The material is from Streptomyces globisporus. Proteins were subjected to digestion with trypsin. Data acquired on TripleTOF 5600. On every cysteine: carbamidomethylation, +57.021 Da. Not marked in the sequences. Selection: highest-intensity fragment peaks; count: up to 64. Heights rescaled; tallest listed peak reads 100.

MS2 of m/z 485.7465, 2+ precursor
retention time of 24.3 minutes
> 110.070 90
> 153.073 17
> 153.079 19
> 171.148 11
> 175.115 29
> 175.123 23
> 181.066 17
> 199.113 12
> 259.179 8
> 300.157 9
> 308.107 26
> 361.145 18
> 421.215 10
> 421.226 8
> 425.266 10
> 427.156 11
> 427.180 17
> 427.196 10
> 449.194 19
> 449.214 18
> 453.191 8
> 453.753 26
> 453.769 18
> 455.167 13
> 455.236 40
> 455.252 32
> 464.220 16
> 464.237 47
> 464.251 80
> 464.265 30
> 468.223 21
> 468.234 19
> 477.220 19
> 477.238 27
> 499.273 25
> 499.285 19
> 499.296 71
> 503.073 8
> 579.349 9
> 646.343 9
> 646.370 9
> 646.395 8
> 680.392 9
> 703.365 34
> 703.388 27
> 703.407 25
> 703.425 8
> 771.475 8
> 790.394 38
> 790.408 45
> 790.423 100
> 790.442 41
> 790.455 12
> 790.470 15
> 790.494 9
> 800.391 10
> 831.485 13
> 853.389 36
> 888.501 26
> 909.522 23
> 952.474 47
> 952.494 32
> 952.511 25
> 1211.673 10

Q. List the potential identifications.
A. [Carbamyl]-HSGFPGGLR (confidence 0.85)

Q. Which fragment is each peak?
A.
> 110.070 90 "imm H"
> 153.073 17 "none"
> 153.079 19 "a1"
> 171.148 11 "none"
> 175.115 29 "none"
> 175.123 23 "none"
> 181.066 17 "none"
> 199.113 12 "none"
> 259.179 8 "none"
> 300.157 9 "none"
> 308.107 26 "none"
> 361.145 18 "none"
> 421.215 10 "none"
> 421.226 8 "none"
> 425.266 10 "none"
> 427.156 11 "none"
> 427.180 17 "none"
> 427.196 10 "none"
> 449.194 19 "none"
> 449.214 18 "none"
> 453.191 8 "none"
> 453.753 26 "none"
> 453.769 18 "none"
> 455.167 13 "none"
> 455.236 40 "none"
> 455.252 32 "none"
> 464.220 16 "none"
> 464.237 47 "none"
> 464.251 80 "none"
> 464.265 30 "none"
> 468.223 21 "none"
> 468.234 19 "none"
> 477.220 19 "none"
> 477.238 27 "prec-NH3²⁺"
> 499.273 25 "none"
> 499.285 19 "none"
> 499.296 71 "y5"
> 503.073 8 "none"
> 579.349 9 "none"
> 646.343 9 "none"
> 646.370 9 "y6"
> 646.395 8 "none"
> 680.392 9 "none"
> 703.365 34 "none"
> 703.388 27 "y7"
> 703.407 25 "none"
> 703.425 8 "none"
> 771.475 8 "none"
> 790.394 38 "none"
> 790.408 45 "none"
> 790.423 100 "y8"
> 790.442 41 "none"
> 790.455 12 "none"
> 790.470 15 "none"
> 790.494 9 "none"
> 800.391 10 "none"
> 831.485 13 "none"
> 853.389 36 "none"
> 888.501 26 "none"
> 909.522 23 "none"
> 952.474 47 "none"
> 952.494 32 "none"
> 952.511 25 "none"
> 1211.673 10 "none"

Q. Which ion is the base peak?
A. The peak at m/z 790.423 is the ion y8, which here means the last 8 residues (SGFPGGLR), charge 1+.

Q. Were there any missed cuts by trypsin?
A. No.